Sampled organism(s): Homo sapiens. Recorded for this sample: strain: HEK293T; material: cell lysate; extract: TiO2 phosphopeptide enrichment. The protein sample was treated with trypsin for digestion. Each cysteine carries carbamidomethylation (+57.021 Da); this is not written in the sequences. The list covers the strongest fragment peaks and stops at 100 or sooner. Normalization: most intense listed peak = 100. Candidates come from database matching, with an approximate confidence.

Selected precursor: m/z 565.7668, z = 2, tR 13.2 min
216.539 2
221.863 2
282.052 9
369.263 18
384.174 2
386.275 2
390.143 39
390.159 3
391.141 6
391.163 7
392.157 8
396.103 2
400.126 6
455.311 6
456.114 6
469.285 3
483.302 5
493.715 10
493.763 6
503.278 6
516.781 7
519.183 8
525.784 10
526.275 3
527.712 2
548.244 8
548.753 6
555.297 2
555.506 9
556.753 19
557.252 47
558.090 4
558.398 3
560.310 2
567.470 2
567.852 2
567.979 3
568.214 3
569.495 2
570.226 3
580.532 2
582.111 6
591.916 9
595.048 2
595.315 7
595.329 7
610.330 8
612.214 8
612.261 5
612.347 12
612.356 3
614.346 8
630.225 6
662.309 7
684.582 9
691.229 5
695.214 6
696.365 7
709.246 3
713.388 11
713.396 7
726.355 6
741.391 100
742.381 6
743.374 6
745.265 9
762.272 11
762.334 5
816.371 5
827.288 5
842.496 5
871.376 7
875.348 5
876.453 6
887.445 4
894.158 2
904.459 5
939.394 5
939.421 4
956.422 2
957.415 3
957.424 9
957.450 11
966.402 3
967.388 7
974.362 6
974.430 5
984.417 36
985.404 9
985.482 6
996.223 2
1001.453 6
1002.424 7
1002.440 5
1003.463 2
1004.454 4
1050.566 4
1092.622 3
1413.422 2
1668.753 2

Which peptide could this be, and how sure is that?
RVINEEY[Phospho]K
ID confidence: 99%

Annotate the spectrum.
- b6, 741.391
- prec-NH3^2, 557.252
- y2, 390.143
- b7, 984.417
- prec-H2O^2, 556.753
- b3, 369.263
- b5, 612.347
- y5, 762.272
- y3, 519.183
- prec-H3PO4^2, 516.781
- b7-NH3, 967.388
- b5-NH3, 595.315
- a6, 713.396
- a4, 455.311
- y4-H2O, 630.225
- y6, 875.348
- b4, 483.302
- y7, 974.430
- b7-H2O, 966.402
- y7-NH3, 957.415
- y7-H2O, 956.422